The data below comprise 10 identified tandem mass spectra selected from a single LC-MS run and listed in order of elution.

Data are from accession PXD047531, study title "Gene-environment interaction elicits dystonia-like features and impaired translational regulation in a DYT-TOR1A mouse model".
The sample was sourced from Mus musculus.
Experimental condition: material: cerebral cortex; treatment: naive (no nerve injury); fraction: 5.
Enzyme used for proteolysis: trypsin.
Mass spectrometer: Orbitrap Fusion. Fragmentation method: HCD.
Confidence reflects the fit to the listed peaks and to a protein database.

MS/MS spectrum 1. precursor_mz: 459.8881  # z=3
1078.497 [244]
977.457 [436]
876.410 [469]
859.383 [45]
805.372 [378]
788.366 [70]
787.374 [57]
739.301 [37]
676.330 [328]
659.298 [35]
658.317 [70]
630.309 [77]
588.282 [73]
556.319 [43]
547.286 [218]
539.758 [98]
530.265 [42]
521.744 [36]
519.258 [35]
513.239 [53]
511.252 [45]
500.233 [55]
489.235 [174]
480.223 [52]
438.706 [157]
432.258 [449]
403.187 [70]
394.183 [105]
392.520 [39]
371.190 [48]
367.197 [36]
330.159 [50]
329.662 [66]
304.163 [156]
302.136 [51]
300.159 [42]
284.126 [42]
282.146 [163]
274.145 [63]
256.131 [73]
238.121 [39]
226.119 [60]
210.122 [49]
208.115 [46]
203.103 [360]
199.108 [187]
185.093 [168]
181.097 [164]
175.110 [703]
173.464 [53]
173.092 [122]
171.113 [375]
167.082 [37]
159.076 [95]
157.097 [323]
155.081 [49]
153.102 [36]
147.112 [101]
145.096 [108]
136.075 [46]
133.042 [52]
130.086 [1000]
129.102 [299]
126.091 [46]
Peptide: TTPTTAEEDKER
ID confidence: very strong
Competing matches: nothing close
Calculated monoisotopic mass: 1376.6420 Da
Peak annotations: y2 at 304.163 | y3 at 432.258 | y4 at 547.286 | y4(2+) at 274.145 | y5 at 676.330 | y6 at 805.372 | y6(2+) at 403.187 | y7 at 876.410 | y7(2+) at 438.706 | y8 at 977.457 | y8(2+) at 489.235 | y9 at 1078.497 | y9(2+) at 539.758 | y10(2+) at 588.282 | b2 at 203.103 | b3 at 300.159 | y4-NH3 at 530.265 | y5-H2O at 658.317 | y5-NH3 at 659.298 | y5-H2O(2+) at 329.662 | y5-NH3(2+) at 330.159 | y6-H2O(2+) at 394.183 | y7-NH3 at 859.383 | y8-H2O(2+) at 480.223 | b2-H2O at 185.093 | b3-H2O at 282.146 | a2 at 175.110 | internal-TA-CO at 145.096 | internal-TA-H2O at 155.081 | internal-TP-CO at 171.113 | internal-TA at 173.092 | internal-TP-H2O at 181.097 | internal-TP at 199.108 | internal-TAE-H2O at 284.126 | internal-TAE at 302.136 | internal-PTTAE at 500.233

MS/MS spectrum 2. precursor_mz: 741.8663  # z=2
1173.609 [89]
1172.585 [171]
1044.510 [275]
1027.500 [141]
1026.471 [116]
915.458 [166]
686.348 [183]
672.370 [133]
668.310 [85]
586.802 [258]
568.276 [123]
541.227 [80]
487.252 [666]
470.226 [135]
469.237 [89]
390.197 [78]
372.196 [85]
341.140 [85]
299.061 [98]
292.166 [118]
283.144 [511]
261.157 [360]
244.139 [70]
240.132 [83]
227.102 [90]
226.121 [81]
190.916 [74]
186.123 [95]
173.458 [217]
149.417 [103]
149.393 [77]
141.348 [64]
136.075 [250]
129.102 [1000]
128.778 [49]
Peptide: FYKENEGKPENK
ID confidence: very strong
Competing matches: nothing close
Calculated monoisotopic mass: 1481.7151 Da
Peak annotations: y2 at 261.157 | y3 at 390.197 | y4 at 487.252 | y6 at 672.370 | y8 at 915.458 | y9 at 1044.510 | y10 at 1172.585 | y10(2+) at 586.802 | b4 at 568.276 | y1-H2O at 129.102 | y4-H2O at 469.237 | y4-NH3 at 470.226 | a2 at 283.144 | internal-GK at 186.123 | internal-PE at 227.102 | internal-YK at 292.166 | imm(Y) at 136.075

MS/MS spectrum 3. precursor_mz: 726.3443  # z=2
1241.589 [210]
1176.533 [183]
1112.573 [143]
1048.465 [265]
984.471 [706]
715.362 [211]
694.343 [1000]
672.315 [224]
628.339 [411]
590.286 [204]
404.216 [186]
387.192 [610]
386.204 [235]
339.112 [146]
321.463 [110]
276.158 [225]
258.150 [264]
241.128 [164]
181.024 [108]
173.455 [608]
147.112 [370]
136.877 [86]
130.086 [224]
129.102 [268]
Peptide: TRELQSM[Oxidation]ADQEK
ID confidence: very strong
Competing matches: nothing close
Calculated monoisotopic mass: 1450.6722 Da
Peak annotations: y1 at 147.112 | y2 at 276.158 | y3 at 404.216 | y5 at 590.286 | b3 at 387.192 | b5 at 628.339 | b6 at 715.362 | b9 at 1048.465 | b10 at 1176.533 | y1-H2O at 129.102 | y1-NH3 at 130.086 | y3-H2O at 386.204 | b2-NH3 at 241.128 | b9-CH4SO at 984.471 | parent-CH4SO(2+) at 694.343

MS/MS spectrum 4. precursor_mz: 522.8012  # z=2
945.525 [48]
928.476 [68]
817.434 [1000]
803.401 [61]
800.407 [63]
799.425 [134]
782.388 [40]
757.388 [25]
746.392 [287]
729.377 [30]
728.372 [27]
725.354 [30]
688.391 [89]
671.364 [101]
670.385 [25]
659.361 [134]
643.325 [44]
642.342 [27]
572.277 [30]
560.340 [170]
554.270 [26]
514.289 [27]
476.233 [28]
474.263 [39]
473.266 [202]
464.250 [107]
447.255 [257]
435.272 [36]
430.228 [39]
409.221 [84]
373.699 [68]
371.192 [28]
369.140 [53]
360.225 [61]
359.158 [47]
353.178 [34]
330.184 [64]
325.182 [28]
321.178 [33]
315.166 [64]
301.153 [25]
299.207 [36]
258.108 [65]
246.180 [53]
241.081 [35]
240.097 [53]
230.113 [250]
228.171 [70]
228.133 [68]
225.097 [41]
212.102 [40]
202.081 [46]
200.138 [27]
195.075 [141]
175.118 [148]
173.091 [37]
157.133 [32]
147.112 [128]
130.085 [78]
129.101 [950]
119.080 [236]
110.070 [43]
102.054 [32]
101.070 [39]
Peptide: VKASHSFLR
ID confidence: very strong
Competing matches: nothing close
Calculated monoisotopic mass: 1043.5876 Da
Peak annotations: y1 at 175.118 | y3 at 435.272 | y5 at 659.361 | y5(2+) at 330.184 | y6 at 746.392 | y6(2+) at 373.699 | y7 at 817.434 | y7(2+) at 409.221 | y8 at 945.525 | y8(2+) at 473.266 | b2 at 228.171 | b3 at 299.207 | b7 at 757.388 | y5-NH3 at 642.342 | y5-H2O(2+) at 321.178 | y6-H2O at 728.372 | y6-NH3 at 729.377 | y7-H2O at 799.425 | y7-NH3 at 800.407 | parent-NH3(2+) at 514.289 | internal-KA at 200.138 | internal-SH at 225.097 | imm(H) at 110.070
Another precursor seems to contribute: TQEQISNVK (2+, m/z 523.78): y1 at 147.112 | b2 at 230.113 | y2 at 246.180 | b3 at 359.158 | y3 at 360.225 | y4 at 447.255 | y5 at 560.340

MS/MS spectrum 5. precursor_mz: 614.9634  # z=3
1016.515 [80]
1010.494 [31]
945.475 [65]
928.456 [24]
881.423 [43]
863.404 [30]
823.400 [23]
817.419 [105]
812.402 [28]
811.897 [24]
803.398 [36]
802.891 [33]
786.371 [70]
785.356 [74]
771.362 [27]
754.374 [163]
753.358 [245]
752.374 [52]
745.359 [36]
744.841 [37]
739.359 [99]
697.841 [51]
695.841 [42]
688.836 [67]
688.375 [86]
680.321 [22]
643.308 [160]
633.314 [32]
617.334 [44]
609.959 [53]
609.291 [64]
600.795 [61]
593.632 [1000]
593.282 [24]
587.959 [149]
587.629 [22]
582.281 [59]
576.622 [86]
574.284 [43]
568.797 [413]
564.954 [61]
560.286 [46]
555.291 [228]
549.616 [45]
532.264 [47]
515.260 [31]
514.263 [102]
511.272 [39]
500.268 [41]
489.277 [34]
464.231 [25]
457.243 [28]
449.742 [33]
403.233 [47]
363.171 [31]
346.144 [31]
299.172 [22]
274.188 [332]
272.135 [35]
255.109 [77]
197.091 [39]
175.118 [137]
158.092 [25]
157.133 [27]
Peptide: DRLEEVREHM[Oxidation]EEVR
ID confidence: very strong
Competing matches: nothing close
Calculated monoisotopic mass: 1841.8690 Da
Peak annotations: y1 at 175.118 | y2 at 274.188 | y3 at 403.233 | y4 at 532.264 | y9(2+) at 600.795 | y12(2+) at 786.371 | y13(3+) at 576.622 | b2 at 272.135 | b4 at 514.263 | b5 at 643.308 | b7(2+) at 449.742 | b12(2+) at 785.356 | y1-NH3 at 158.092 | y6-CH4SO at 752.374 | y9-CH4SO(2+) at 568.797 | b2-NH3 at 255.109 | b6-NH3(2+) at 363.171 | b8-NH3 at 1010.494 | b9-NH3(2+) at 574.284 | parent-CH4SO(3+) at 593.632 | parent-NH3(3+) at 609.291

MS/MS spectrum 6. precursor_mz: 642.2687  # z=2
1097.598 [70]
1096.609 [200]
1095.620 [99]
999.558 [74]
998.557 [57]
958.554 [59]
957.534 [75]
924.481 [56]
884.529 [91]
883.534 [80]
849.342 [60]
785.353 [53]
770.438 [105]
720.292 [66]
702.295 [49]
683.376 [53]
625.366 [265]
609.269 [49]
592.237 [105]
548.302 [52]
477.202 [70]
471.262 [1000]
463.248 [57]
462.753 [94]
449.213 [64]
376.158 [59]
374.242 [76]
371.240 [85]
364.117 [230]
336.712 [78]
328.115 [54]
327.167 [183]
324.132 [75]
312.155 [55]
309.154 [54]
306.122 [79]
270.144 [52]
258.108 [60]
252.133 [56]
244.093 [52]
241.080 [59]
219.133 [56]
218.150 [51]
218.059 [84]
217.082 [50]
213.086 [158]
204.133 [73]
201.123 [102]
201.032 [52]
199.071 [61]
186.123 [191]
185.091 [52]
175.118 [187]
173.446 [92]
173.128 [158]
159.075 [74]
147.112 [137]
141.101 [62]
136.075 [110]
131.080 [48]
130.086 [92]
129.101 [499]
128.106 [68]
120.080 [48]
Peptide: TDM[Oxidation]IDQEESIS
ID confidence: strong
Competing matches: nothing close
Calculated monoisotopic mass: 1282.5235 Da
Peak annotations: y2 at 219.133 | b2 at 217.082 | b3 at 364.117 | b4 at 477.202 | b5 at 592.237 | b6 at 720.292 | b7 at 849.342 | y2-H2O at 201.123 | b2-H2O at 199.071

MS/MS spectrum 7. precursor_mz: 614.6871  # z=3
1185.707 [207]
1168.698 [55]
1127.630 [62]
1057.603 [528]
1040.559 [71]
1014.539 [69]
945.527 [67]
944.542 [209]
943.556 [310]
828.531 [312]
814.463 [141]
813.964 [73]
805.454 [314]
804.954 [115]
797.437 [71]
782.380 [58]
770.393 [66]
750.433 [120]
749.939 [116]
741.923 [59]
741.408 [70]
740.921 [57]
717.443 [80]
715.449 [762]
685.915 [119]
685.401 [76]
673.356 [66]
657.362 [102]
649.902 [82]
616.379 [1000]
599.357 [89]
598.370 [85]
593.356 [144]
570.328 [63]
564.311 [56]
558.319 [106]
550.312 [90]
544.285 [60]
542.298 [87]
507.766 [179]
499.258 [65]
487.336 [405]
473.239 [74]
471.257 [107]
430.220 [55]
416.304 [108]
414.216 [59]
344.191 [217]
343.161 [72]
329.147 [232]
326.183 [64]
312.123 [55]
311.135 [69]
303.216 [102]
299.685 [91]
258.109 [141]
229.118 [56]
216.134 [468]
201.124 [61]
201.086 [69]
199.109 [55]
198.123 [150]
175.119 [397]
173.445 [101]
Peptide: SKQEALKNDLVEALKR
ID confidence: very strong
Competing matches: nothing close
Calculated monoisotopic mass: 1841.0371 Da
Peak annotations: y1 at 175.119 | y2 at 303.216 | y3 at 416.304 | y4 at 487.336 | y5 at 616.379 | y6 at 715.449 | y7 at 828.531 | y8 at 943.556 | y9 at 1057.603 | y10 at 1185.707 | y10(2+) at 593.356 | y11(2+) at 649.902 | y12(2+) at 685.401 | y13(2+) at 749.939 | y14(2+) at 813.964 | b2 at 216.134 | b3 at 344.191 | b4 at 473.239 | b6 at 657.362 | b9 at 1014.539 | b9(2+) at 507.766 | b10(2+) at 564.311 | y5-H2O at 598.370 | y5-NH3 at 599.357 | y5-H2O(2+) at 299.685 | y9-NH3 at 1040.559 | y13-H2O(2+) at 740.921 | y13-NH3(2+) at 741.408 | y14-H2O(2+) at 804.954 | y14-NH3(2+) at 805.454 | b2-H2O at 198.123 | b2-NH3 at 199.109 | b3-H2O at 326.183 | b9-NH3(2+) at 499.258 | internal-EA at 201.086 | internal-DL-CO at 201.124 | internal-DL at 229.118 | internal-QE at 258.109 | internal-QEA-H2O at 311.135 | internal-QEA at 329.147 | internal-NDL at 343.161 | internal-LKND at 471.257 | y14(2+) isotope at 814.463

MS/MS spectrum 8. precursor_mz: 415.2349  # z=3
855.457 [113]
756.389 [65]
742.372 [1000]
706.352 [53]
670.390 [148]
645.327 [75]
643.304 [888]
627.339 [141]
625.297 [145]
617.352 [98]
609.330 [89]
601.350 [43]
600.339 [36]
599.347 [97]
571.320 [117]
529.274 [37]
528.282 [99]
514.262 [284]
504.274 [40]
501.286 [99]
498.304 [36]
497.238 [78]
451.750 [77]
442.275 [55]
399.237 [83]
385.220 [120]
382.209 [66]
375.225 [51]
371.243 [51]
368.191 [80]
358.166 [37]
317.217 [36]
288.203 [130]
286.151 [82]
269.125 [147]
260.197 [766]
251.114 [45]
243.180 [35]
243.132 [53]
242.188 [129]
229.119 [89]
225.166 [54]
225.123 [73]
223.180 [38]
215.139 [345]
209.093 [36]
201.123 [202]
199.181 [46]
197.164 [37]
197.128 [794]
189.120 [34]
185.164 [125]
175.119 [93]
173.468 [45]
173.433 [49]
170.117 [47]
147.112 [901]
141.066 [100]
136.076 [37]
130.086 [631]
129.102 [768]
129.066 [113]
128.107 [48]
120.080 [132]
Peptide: ELVERLEDLK
ID confidence: very strong
Competing matches: nothing close
Calculated monoisotopic mass: 1242.6820 Da
Peak annotations: y1 at 147.112 | y2 at 260.197 | y3 at 375.225 | y4 at 504.274 | y5 at 617.352 | y7(2+) at 451.750 | y8(2+) at 501.286 | b2 at 243.132 | b5 at 627.339 | y1-H2O at 129.102 | y1-NH3 at 130.086 | y2-H2O at 242.188 | y5-H2O at 599.347 | b2-H2O at 225.123 | b5-H2O at 609.330 | a2 at 215.139 | internal-VER at 385.220 | internal-ERL at 399.237 | internal-LVER at 498.304 | internal-RLED at 514.262

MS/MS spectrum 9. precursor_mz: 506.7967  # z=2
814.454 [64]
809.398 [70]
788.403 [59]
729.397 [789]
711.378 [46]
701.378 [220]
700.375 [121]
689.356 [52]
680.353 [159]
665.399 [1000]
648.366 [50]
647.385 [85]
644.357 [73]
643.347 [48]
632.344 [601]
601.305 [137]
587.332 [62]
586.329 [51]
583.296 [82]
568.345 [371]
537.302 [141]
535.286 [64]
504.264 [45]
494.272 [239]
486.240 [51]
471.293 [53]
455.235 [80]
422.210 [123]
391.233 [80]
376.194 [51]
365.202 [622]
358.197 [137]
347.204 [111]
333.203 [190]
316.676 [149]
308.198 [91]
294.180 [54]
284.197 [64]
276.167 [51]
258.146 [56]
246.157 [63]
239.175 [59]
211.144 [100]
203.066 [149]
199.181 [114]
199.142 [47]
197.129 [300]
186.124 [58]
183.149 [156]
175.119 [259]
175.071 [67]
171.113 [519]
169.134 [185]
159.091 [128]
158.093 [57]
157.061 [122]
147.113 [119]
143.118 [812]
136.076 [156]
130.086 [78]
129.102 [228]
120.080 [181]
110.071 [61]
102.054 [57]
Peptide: GILPPLM[Oxidation]QK
ID confidence: very strong
Competing matches: nothing close
Calculated monoisotopic mass: 1011.5787 Da
Peak annotations: y1 at 147.113 | y3 at 422.210 | y4 at 535.286 | y5 at 632.344 | y5(2+) at 316.676 | y6 at 729.397 | y6(2+) at 365.202 | b2 at 171.113 | b3 at 284.197 | y1-H2O at 129.102 | y1-NH3 at 130.086 | y2-NH3 at 258.146 | y4-CH4SO at 471.293 | y5-CH4SO at 568.345 | y6-CH4SO at 665.399 | y6-CH4SO(2+) at 333.203 | a2 at 143.118 | internal-LPP at 308.198 | internal-PPLM[Oxidation] at 455.235 | internal-PLM[Oxidation]Q at 486.240

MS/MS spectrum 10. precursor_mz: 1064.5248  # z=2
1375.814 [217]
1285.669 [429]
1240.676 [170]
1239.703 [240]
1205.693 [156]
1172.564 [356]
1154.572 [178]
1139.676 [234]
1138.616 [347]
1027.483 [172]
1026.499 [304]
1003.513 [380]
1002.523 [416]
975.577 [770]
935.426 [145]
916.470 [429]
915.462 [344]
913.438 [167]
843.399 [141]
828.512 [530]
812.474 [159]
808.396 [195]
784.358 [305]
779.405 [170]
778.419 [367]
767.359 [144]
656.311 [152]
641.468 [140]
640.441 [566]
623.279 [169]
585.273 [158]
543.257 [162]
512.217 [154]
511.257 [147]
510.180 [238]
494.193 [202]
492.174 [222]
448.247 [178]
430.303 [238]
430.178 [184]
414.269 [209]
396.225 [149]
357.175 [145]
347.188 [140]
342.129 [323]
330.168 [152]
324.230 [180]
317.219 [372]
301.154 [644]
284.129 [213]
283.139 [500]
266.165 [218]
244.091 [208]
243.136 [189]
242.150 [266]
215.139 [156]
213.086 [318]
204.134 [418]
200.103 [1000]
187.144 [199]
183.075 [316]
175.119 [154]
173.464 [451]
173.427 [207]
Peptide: AQTLDQWLEQHKGDFAQL
ID confidence: strong
Competing matches: nothing close
Calculated monoisotopic mass: 2127.0385 Da
Peak annotations: y7 at 778.419 | y8 at 915.462 | y10 at 1172.564 | y11 at 1285.669 | b2 at 200.103 | b3 at 301.154 | b7 at 843.399 | y2-H2O at 242.150 | y2-NH3 at 243.136 | y9-NH3 at 1026.499 | y10-H2O at 1154.572 | b2-NH3 at 183.075 | b3-H2O at 283.139 | b3-NH3 at 284.129 | b4-H2O at 396.225 | b5-H2O at 511.257 | internal-TLD at 330.168 | internal-LDQ at 357.175 | internal-LDQW at 543.257